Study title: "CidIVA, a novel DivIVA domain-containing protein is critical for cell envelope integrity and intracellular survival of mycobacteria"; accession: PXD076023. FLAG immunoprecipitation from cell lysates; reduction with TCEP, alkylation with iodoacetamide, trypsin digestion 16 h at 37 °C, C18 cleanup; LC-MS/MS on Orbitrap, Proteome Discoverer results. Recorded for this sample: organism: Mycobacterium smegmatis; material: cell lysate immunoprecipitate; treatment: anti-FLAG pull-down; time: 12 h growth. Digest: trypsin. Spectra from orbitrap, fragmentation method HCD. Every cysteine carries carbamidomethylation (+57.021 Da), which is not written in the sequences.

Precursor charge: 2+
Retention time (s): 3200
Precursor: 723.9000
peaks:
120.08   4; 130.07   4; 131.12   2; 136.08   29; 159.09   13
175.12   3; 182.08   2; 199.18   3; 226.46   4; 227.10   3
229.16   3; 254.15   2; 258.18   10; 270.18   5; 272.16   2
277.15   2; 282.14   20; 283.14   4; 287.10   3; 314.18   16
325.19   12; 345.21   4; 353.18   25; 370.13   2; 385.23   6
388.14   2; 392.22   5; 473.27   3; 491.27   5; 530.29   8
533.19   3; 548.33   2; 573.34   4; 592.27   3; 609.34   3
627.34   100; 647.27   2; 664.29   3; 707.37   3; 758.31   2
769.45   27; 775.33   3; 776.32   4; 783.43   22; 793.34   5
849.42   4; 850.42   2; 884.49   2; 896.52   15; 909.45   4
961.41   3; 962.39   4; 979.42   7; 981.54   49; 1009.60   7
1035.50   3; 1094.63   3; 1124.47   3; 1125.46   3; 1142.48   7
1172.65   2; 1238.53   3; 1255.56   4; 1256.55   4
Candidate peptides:
1. [Gln->pyro-Glu]-QVAALPDPVGEVLR (prob. 0.99)
Calculated mass: 1445.7878 Da | Measured neutral mass: 1445.785 Da | Order not fixed by the main ion series: Q1-A3, P8-V9, G10-L13
Labelled peaks: y1 (175.12); y5 (573.34); y7 (769.45); y7(2+) (385.23); y8 (884.49); y9 (981.54); y9(2+) (491.27); y10 (1094.63); b3 (282.14); b4 (353.18); a3 (254.15); a4 (325.19)